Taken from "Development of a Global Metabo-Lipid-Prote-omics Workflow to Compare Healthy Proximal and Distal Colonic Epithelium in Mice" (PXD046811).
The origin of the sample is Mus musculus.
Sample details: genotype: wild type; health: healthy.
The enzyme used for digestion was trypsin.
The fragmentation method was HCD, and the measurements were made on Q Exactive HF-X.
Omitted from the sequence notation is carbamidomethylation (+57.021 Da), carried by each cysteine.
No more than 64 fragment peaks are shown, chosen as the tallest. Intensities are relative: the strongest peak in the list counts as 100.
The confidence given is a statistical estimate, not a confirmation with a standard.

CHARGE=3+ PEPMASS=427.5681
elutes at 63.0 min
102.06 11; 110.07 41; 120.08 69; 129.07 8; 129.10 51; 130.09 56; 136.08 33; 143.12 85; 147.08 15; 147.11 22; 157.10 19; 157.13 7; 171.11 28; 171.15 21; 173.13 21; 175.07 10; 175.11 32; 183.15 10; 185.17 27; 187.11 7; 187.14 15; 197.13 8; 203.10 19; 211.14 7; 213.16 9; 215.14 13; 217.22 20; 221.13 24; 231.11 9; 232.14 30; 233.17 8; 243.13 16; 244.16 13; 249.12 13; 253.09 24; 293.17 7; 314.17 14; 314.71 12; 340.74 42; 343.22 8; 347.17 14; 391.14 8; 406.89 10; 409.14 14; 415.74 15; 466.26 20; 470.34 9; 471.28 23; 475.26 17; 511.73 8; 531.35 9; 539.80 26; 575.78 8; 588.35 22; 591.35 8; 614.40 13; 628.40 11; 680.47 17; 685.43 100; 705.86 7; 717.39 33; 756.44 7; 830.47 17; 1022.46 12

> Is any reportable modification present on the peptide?
No, there is none to report.

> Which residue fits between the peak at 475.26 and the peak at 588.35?
Between the peaks lies a gap of 113.09, matching leucine or isoleucine (L/I), for which the residue mass is 113.08.

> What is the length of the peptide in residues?
Residue count: 11.

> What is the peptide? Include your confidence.
TTFTIEIKDGR, probability 99%

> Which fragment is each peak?
Imm-F 120.08; y(6)+ 717.39; a(2)+ 175.11; y(2)+ 232.14; y(9)++ 539.80; y(5)+ 588.35; y(8)++ 466.26; b(2)+ 203.10; y(7)+ 830.47; y(4)+ 475.26; y(7)++ 415.74; y(3)+ 347.17; Imm-E 102.06

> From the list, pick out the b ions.
b2.

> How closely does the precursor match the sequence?
Using the theoretical m/z of 427.5663, one obtains an error of +4.1 ppm.

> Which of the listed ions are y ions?
y2, y3, y4, y5, y6, y7, y8 and y9.

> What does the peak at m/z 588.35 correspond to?
m/z 588.35 is identified as y(5)+, representing the last 5 residues (IKDGR), charge 1+.